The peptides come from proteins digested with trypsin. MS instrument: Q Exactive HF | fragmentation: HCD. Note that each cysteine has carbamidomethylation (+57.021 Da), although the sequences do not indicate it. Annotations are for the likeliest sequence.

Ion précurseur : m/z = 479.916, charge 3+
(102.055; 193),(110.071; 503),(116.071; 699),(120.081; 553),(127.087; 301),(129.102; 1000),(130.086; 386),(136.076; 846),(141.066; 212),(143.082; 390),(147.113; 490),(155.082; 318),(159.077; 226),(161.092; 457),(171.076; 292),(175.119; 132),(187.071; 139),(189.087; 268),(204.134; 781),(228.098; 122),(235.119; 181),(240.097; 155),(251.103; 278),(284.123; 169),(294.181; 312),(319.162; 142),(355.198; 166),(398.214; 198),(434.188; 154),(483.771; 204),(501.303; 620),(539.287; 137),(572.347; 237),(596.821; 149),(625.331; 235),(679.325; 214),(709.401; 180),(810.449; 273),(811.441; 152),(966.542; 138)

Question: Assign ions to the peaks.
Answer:
E immonium 102.055
H immonium 110.071
internal-GP-CO 127.087
y1-H2O 129.102
y1-NH3 130.086
internal-TG-H2O 141.066
y1 147.113
internal-GP 155.082
internal-TG 159.077
a2 161.092
b2-H2O 171.076
internal-EG 187.071
b2 189.087
y2 204.134
b3-H2O 228.098
internal-GPE 284.123
y7++ 355.198
y12+++ 398.214
y10++ 483.771
y5 501.303
y11-H2O++ 539.287
y6 572.347
y12++ 596.821
y13++ 625.331
y7 709.401
y8 810.449
y10 966.542

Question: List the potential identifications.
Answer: STGPEGVTHAPSLGK
Confidence: 99%